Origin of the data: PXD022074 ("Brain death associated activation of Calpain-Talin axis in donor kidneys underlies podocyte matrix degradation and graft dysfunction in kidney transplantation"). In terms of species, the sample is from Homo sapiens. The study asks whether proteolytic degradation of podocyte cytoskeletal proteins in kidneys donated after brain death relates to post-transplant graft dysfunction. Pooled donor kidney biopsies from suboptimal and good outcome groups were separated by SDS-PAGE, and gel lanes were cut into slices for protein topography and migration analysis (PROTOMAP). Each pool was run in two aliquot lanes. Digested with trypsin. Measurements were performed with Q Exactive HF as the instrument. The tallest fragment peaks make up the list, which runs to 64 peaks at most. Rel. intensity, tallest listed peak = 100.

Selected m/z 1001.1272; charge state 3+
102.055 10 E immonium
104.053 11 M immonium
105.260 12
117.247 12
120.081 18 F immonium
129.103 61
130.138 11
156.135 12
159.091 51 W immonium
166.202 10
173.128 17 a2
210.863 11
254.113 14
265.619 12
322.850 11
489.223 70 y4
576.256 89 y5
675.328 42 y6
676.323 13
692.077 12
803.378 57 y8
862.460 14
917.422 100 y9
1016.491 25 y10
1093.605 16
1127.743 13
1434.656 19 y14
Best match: SLKFDGMWIDMNEPSSFVNGAVSPGC[+57.0215]R (strong, 90%)
Matched intensity: 69%; Bonds covered: 7 of 26; Taxon: Homo sapiens